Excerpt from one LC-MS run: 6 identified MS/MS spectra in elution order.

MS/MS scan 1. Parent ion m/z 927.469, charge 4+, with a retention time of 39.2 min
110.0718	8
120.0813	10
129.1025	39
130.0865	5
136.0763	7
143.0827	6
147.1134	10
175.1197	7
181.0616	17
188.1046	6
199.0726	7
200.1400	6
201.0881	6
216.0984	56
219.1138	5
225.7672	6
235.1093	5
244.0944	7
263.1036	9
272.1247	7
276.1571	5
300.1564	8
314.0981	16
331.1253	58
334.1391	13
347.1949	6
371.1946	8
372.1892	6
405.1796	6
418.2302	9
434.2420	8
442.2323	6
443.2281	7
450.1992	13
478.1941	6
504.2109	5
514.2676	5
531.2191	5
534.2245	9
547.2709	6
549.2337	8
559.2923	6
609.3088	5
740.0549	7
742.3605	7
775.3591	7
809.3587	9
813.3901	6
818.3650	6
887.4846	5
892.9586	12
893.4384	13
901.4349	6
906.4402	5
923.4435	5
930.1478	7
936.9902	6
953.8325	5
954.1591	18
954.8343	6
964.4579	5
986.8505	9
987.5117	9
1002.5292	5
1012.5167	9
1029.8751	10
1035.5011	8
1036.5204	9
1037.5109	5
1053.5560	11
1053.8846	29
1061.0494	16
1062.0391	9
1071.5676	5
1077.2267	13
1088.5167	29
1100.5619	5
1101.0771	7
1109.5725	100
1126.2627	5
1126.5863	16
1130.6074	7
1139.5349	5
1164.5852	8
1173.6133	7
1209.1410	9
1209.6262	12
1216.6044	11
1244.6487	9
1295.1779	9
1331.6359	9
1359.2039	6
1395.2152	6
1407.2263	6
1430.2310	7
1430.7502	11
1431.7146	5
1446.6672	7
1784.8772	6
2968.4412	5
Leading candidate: SQDFAAEVAAQTAAKPPPAAPLKDDKPEESVEAAEK - 99%
PTMs: none
Backbone bonds with an ion: 26 of 35
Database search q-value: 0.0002
Protein's organism: Triticum aestivum
Fragment annotation: [(120.0813, "imm F"), (129.1025, "y1-H2O"), (130.0865, "y1-NH3"), (143.0827, "AA internal"), (147.1134, "y1"), (188.1046, "a2"), (199.0726, "b2-NH3"), (200.1400, "AK internal"), (201.0881, "AE internal"), (216.0984, "b2"), (219.1138, "FA internal"), (235.1093, "DF-CO internal"), (244.0944, "QD internal"), (263.1036, "DF internal"), (272.1247, "AAE internal"), (276.1571, "y2"), (300.1564, "AEV internal"), (314.0981, "b3-NH3"), (331.1253, "b3"), (334.1391, "DFA internal"), (347.1949, "y3"), (371.1946, "AAEV internal"), (372.1892, "AAQT internal"), (405.1796, "DFAA internal"), (418.2302, "y4"), (434.2420, "PPPAA internal"), (450.1992, "a4"), (478.1941, "b4"), (531.2191, "b5-H2O"), (547.2709, "y5"), (549.2337, "b5"), (740.0549, "y21^3"), (892.9586, "y16^2"), (930.1478, "y27^3"), (953.8325, "y28^3"), (986.8505, "y29^3"), (1012.5167, "y19^2"), (1029.8751, "y30^3"), (1053.5560, "y31^3"), (1053.8846, "y31^3 iso1"), (1061.0494, "y20^2"), (1077.2267, "y32^3"), (1088.5167, "y10"), (1100.5619, "y21-H2O^2"), (1109.5725, "y21^2"), (1126.2627, "y33^3"), (1164.5852, "y34^3"), (1173.6133, "y22^2"), (1209.1410, "y23^2"), (1216.6044, "y11"), (1244.6487, "y24^2"), (1295.1779, "y25^2"), (1331.6359, "y12"), (1359.2039, "y26^2"), (1430.2310, "y28^2"), (1446.6672, "y13"), (1784.8772, "y16")]

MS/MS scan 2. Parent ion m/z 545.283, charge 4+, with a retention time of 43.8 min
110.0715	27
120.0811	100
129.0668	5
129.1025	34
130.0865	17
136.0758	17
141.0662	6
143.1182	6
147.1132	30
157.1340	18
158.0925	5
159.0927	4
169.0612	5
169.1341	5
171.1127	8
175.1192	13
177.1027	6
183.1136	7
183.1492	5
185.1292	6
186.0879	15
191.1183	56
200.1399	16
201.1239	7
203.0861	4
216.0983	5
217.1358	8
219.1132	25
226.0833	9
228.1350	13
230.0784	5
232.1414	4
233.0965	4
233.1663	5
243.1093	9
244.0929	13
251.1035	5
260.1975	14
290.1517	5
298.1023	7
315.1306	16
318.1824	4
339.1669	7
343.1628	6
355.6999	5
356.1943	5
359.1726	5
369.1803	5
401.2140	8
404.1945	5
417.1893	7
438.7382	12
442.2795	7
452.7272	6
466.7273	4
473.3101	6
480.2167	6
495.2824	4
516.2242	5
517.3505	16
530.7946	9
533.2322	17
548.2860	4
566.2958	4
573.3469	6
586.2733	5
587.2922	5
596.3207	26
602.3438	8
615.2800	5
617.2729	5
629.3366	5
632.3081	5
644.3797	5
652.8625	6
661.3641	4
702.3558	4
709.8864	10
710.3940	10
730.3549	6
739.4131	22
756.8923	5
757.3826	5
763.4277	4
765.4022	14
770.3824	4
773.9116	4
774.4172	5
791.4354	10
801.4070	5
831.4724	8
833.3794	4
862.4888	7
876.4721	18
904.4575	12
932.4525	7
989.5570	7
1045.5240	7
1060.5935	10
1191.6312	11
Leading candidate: AFANEVQNIMALHHENVLK - 99%
PTMs: none
Backbone bonds with an ion: 15 of 18
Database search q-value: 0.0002
Fragment annotation: [(110.0715, "imm H"), (120.0811, "imm F"), (129.1025, "y1-H2O"), (130.0865, "y1-NH3"), (147.1132, "y1"), (157.1340, "AL-CO internal"), (158.0925, "AN-CO internal"), (185.1292, "AL internal"), (186.0879, "AN internal"), (191.1183, "a2"), (200.1399, "VQ-CO internal"), (203.0861, "MA internal"), (216.0983, "NE-CO internal"), (219.1132, "b2"), (226.0833, "NE-H2O internal"), (228.1350, "VQ internal"), (243.1093, "QN internal"), (244.0929, "NE internal"), (260.1975, "y2"), (290.1517, "b3"), (315.1306, "ANE internal"), (343.1628, "NEV internal"), (356.1943, "QNI internal"), (404.1945, "b4"), (438.7382, "y7^2"), (473.3101, "y4"), (495.2824, "y8^2"), (530.7946, "y9^2"), (533.2322, "b5"), (596.3207, "y10^2"), (615.2800, "b6-NH3"), (632.3081, "b6"), (652.8625, "y11^2"), (709.8864, "y12^2"), (710.3940, "y12^2 iso1"), (739.4131, "y6"), (765.4022, "y13-NH3^2"), (773.9116, "y13^2"), (774.4172, "y13^2 iso1"), (876.4721, "y7"), (989.5570, "y8"), (1045.5240, "y18-NH3^2"), (1060.5935, "y9"), (1191.6312, "y10")]

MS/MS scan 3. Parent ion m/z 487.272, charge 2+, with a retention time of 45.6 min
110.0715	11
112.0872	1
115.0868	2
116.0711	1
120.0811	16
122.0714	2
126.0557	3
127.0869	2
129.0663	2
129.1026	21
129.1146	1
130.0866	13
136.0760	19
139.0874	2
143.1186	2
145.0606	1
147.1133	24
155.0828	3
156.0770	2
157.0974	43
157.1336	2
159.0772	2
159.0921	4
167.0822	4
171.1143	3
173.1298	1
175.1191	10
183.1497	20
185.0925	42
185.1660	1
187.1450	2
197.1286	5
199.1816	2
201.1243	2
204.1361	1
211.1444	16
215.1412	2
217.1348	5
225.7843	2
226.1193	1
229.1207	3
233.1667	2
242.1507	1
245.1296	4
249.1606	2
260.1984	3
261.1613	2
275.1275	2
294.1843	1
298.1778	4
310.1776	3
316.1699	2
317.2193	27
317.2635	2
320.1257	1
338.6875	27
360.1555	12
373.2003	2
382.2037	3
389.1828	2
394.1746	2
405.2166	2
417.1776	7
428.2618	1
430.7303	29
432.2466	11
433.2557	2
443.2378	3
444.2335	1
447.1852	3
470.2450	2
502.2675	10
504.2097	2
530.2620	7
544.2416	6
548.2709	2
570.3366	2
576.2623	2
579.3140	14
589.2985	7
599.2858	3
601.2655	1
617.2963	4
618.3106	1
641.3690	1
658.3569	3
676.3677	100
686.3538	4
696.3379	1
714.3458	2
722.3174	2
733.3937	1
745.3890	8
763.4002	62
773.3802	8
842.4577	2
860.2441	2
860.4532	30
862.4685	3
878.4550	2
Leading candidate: LPSPFDGLK - 99%
PTMs: none
Backbone bonds with an ion: 8 of 8
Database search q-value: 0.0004
Fragment annotation: [(120.0811, "imm F"), (129.1026, "y1-H2O"), (130.0866, "y1-NH3"), (143.1186, "GL-CO internal"), (147.1133, "y1"), (157.0974, "PS-CO internal"), (167.0822, "PS-H2O internal"), (171.1143, "GL internal"), (183.1497, "a2"), (185.0925, "PS internal"), (211.1444, "b2"), (217.1348, "PF-CO internal"), (245.1296, "PF internal"), (260.1984, "y2"), (298.1778, "b3"), (317.2193, "y3"), (320.1257, "FDG internal"), (338.6875, "y6^2"), (360.1555, "PFD internal"), (373.2003, "y7-H2O^2"), (382.2037, "y7^2"), (417.1776, "PFDG internal"), (430.7303, "y8^2"), (432.2466, "y4"), (447.1852, "SPFD internal"), (530.2620, "PFDGL internal"), (544.2416, "PSPFD internal"), (579.3140, "y5"), (601.2655, "PSPFDG internal"), (658.3569, "y6-H2O"), (676.3677, "y6"), (686.3538, "a7"), (696.3379, "b7-H2O"), (714.3458, "b7"), (745.3890, "y7-H2O"), (763.4002, "y7"), (860.4532, "y8")]

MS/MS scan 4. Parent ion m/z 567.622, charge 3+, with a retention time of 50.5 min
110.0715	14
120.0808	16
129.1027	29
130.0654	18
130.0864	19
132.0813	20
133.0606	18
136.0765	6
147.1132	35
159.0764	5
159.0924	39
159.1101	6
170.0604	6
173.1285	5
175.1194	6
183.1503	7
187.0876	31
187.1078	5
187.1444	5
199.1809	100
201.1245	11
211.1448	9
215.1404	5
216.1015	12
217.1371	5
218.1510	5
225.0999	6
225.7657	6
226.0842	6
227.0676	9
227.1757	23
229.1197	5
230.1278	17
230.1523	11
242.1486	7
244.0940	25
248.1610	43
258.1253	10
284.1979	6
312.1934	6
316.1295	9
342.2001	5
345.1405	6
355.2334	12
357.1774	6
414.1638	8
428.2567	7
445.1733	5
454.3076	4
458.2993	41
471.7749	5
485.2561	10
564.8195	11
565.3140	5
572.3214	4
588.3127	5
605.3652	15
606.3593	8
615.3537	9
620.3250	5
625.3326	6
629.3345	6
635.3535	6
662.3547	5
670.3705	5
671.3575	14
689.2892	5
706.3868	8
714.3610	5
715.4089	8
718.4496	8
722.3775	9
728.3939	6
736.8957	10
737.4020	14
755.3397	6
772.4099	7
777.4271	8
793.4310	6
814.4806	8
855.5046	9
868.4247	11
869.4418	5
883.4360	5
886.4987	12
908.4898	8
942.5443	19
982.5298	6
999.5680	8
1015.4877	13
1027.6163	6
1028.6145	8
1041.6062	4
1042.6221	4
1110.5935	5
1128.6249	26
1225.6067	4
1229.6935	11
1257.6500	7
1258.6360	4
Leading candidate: AWWEEISARPAWAK - 99%
PTMs: none
Backbone bonds with an ion: 8 of 13
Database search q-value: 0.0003
Fragment annotation: [(129.1027, "y1-H2O"), (130.0864, "y1-NH3"), (147.1132, "y1"), (159.0924, "imm W"), (201.1245, "y2-NH3"), (218.1510, "y2"), (230.1278, "a2"), (258.1253, "b2"), (445.1733, "WEE internal"), (564.8195, "y10^2"), (572.3214, "y5"), (620.3250, "y11-H2O^2"), (629.3345, "y11^2"), (722.3775, "y12^2"), (886.4987, "y8"), (999.5680, "y9"), (1128.6249, "y10"), (1257.6500, "y11")]
Looks chimeric with: LLDQTSVSHLFPITK/3 at m/z 566.98, with b2 227.1757, y2 248.1610, y4 458.2993, y5 605.3652, y6 718.4496, y8 942.5443, y11 1229.6935

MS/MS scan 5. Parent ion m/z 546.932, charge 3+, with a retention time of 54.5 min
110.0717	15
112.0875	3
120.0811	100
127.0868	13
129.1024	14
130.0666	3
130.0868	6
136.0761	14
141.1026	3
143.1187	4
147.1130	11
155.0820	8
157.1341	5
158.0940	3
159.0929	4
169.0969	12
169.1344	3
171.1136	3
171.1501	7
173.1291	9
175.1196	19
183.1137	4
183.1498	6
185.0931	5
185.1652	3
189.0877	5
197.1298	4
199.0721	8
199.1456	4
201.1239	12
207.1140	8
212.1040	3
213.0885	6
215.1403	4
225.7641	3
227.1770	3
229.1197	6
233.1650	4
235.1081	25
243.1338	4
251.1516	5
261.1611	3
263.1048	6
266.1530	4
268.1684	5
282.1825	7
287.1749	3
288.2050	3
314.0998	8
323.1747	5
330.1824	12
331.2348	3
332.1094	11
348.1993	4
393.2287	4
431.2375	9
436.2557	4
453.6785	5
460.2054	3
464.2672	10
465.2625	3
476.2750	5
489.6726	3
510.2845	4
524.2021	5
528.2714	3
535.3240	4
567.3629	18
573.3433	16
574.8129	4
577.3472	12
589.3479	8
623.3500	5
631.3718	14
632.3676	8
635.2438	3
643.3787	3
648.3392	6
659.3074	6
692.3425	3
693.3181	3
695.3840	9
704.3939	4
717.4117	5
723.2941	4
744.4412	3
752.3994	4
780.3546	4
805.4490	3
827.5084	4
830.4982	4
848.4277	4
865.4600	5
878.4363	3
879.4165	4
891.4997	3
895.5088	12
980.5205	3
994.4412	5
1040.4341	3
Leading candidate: GPPALVFSFAQM(+15.99)DDK - 99%
PTMs: oxidation on M12
Backbone bonds with an ion: 8 of 14
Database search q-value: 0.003
Fragment annotation: [(120.0811, "imm F"), (127.0868, "a2"), (129.1024, "y1-H2O"), (130.0868, "y1-NH3"), (147.1130, "y1"), (155.0820, "b2"), (189.0877, "y3^2"), (282.1825, "PAL internal"), (323.1747, "b4"), (436.2557, "b5"), (460.2054, "y4-CH4SO"), (524.2021, "y4"), (535.3240, "b6"), (723.2941, "y6")]

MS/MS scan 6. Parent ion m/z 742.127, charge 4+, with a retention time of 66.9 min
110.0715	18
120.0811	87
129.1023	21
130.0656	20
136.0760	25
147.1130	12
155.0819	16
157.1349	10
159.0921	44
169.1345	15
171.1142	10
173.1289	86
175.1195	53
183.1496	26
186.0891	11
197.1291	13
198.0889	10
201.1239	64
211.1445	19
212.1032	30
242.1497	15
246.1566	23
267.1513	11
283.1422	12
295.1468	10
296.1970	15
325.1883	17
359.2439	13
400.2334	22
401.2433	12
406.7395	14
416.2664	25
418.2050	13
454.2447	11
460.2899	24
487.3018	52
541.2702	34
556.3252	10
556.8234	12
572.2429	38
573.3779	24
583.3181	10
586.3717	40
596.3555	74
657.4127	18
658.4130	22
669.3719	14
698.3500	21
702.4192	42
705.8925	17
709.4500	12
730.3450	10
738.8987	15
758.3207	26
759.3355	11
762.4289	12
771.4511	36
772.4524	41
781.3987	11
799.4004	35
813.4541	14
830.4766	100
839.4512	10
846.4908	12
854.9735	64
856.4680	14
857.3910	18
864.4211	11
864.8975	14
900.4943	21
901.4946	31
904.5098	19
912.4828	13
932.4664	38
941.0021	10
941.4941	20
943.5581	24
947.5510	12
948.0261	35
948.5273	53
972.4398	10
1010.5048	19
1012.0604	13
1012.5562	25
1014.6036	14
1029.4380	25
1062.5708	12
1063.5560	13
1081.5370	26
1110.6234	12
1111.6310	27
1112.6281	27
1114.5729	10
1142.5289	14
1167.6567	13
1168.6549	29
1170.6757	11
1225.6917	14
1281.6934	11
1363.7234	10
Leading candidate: RGDNEWVDGIFSLIDSVDTHIPVPQR - 99%
PTMs: none
Backbone bonds with an ion: 13 of 25
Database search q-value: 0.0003
Fragment annotation: [(110.0715, "imm H"), (120.0811, "imm F"), (159.0921, "imm W"), (175.1195, "y1"), (325.1883, "VPQ internal"), (400.2334, "y3"), (572.2429, "b5"), (596.3555, "y5"), (738.8987, "y13^2"), (758.3207, "b6"), (846.4908, "y7"), (857.3910, "b7"), (912.4828, "y16^2"), (947.5510, "y8"), (1029.4380, "b9"), (1062.5708, "y9"), (1142.5289, "b10"), (1363.7234, "y12")]
Looks chimeric with: ISLSPVQQSLGPLENAVAGIAR/3 at m/z 740.75, with b2 201.1239, y2 246.1566, y3 359.2439, b4 401.2433, y5 487.3018, y6 586.3717, y8 771.4511, y9 900.4943, b11 1110.6234, y12 1167.6567

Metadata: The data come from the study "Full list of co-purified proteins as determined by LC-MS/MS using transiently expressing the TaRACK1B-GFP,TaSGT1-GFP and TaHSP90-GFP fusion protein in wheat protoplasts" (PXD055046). Derived from Triticum aestivum. Proteins were proteolysed with trypsin. MS2 fragmentation method: HCD.